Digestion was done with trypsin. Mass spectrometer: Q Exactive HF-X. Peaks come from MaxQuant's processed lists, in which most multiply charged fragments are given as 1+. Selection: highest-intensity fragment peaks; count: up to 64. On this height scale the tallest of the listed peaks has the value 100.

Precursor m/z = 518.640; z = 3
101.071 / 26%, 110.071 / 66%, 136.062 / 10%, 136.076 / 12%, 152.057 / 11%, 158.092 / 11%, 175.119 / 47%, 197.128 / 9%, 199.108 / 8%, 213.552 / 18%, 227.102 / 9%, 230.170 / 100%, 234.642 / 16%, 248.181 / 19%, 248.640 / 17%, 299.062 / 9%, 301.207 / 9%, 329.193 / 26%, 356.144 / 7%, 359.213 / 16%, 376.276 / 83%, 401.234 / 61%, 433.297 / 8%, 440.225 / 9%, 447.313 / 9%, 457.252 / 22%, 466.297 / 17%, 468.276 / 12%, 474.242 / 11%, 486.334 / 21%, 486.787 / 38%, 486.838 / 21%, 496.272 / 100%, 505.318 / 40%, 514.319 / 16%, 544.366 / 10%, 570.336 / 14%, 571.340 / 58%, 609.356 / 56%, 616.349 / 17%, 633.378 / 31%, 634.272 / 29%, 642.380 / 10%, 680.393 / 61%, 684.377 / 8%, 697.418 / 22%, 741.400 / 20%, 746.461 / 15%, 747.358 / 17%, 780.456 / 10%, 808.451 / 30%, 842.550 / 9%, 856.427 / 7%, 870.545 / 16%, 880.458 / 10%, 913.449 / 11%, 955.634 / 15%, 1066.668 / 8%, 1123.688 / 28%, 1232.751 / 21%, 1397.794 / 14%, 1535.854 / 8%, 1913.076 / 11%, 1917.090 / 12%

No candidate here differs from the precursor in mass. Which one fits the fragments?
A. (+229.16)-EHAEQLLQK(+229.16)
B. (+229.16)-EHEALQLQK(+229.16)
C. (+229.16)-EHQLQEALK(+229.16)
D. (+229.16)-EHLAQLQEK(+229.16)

Candidate D.

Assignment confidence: 0.99
Matched peaks: {"immonium Q": 101.07, "immonium H": 110.07, "tag ion": 230.17, "b2²⁺": 248.64, "b1": 359.21, "y1": 376.28, "a2": 468.28, "b2": 496.27, "y2": 505.32, "b3": 609.36, "y3-NH3": 616.35, "y3": 633.38, "b4": 680.39, "y4": 746.46, "a5": 780.46, "b5": 808.45}